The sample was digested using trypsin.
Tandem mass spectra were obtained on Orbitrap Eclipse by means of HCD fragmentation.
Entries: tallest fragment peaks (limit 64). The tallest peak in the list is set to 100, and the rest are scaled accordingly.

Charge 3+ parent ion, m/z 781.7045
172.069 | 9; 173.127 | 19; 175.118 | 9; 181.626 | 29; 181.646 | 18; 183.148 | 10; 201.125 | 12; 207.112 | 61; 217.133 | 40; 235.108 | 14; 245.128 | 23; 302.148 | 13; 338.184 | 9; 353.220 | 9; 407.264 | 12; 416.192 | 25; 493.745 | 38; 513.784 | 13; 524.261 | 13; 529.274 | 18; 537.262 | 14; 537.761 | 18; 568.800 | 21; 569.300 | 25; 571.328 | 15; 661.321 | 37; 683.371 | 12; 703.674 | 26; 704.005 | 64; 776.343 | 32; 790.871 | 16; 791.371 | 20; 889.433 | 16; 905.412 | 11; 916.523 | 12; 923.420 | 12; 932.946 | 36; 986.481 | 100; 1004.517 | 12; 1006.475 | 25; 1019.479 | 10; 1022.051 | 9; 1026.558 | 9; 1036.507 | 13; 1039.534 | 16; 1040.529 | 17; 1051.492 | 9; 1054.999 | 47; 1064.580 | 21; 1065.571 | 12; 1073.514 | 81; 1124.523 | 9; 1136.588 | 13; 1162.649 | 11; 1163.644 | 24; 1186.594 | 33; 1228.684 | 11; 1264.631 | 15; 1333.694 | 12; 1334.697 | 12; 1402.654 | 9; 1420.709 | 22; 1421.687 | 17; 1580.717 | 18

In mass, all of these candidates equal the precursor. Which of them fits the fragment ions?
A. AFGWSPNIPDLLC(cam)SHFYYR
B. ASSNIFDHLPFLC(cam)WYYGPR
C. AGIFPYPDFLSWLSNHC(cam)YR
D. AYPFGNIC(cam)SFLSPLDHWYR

Option D: AYPFGNIC(cam)SFLSPLDHWYR.

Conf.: high, 99%
Peak identities: [(173.127, "int. LS-CO"), (175.118, "y1"), (201.125, "int. LS"), (207.112, "a2"), (217.133, "int. PF-CO"), (235.108, "b2"), (245.128, "int. PF"), (302.148, "int. PFG"), (338.184, "y2"), (416.192, "int. PFGN"), (493.745, "y7 2+"), (524.261, "y3"), (529.274, "int. PFGNI"), (537.262, "y8 2+"), (537.761, "y8 2+ M+1"), (661.321, "y4"), (703.674, "y17 3+"), (704.005, "y17 3+ M+1"), (776.343, "y5"), (790.871, "y12 2+"), (791.371, "y12 2+ M+1"), (889.433, "y6"), (905.412, "b8-H2O"), (923.420, "b8"), (932.946, "y15 2+"), (986.481, "y7"), (1006.475, "y16 2+"), (1054.999, "y17 2+"), (1073.514, "y8"), (1186.594, "y9"), (1420.709, "y11"), (1580.717, "y12")]